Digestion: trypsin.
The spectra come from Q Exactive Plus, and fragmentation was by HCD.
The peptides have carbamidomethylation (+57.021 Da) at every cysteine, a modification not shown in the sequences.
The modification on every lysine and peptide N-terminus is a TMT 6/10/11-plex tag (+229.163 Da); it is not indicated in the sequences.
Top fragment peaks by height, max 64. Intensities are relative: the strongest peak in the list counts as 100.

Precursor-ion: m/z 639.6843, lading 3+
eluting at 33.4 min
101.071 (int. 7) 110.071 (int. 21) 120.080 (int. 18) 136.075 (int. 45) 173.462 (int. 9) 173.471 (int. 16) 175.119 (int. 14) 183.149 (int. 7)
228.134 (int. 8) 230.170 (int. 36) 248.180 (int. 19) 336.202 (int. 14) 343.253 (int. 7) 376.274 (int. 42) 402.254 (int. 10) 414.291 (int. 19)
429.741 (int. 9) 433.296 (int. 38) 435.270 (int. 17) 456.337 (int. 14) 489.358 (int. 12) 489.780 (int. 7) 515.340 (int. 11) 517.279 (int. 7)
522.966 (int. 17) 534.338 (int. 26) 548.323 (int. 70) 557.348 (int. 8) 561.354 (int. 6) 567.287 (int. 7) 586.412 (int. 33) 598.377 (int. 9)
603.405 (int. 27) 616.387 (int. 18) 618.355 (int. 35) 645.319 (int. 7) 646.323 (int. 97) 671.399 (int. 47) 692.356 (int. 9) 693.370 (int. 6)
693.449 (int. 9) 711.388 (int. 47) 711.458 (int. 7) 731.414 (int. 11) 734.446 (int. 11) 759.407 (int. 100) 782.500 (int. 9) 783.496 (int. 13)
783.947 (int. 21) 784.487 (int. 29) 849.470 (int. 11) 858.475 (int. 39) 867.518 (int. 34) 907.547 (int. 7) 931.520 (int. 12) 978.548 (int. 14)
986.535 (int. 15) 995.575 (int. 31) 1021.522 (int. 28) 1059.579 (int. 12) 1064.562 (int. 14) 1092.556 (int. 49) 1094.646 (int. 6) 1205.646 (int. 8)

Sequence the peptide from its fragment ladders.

The precursor m/z of 639.6843 at charge 3+ translates to a neutral mass of 1916.031 Da.

y series (read from the C-terminus; start 19.018, water plus a proton):
y1 175.119: +156.101 = R
y3 435.270: +260.151 = possibly F + L/I
y4 534.338: +99.068 = V
y5 671.399: +137.061 = H
y6 784.487: +113.088 = L/I
y7 931.520: +147.033 = M(+15.99)
y8 1059.579: +128.059 = Q
How far from the last y ion to MH+? 857.46 = a stretch of undetermined residues

b ladder as read from the N-terminus, with a proton (1.007) as the base:
b? 517.279: +516.272 = possibly T + W, after taking off the terminal +229.16
b? 646.323: +129.044 = E
b? 759.407: +113.084 = L/I
b? 858.475: +99.068 = V
b? 986.535: +128.060 = Q

Reading, N- to C-terminus: <gap 516.272>ELVQM(ox)LHV<gap 260.151>R (unresolved stretches are given as masses). L stands for leucine or isoleucine, which have the same mass.

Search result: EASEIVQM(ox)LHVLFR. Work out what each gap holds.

The gap of 516.272 is (tmt)-EAS, calculated 516.275.
The gap of 260.151 is LF, calculated 260.152.
Its calculated mass is 1916.039 Da, and the precursor gives 1916.031.

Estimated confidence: 0.99
Peak identities: 759.41 b5, 646.32 b4, 671.40 y5, 858.48 b6, 230.17 intact tag, 618.36 prec-64^3, 867.52 y7-64, 995.58 y8-64, 784.49 y6, 534.34 y4, 110.07 imm(H), 120.08 imm(F), 435.27 y3, 986.54 b7, 175.12 y1, 336.20 y5^2, 931.52 y7, 1059.58 y8, 731.41 a5, 402.25 a2, 692.36 b10^2, 101.07 imm(Q), 517.28 b3, 1094.65 y9-64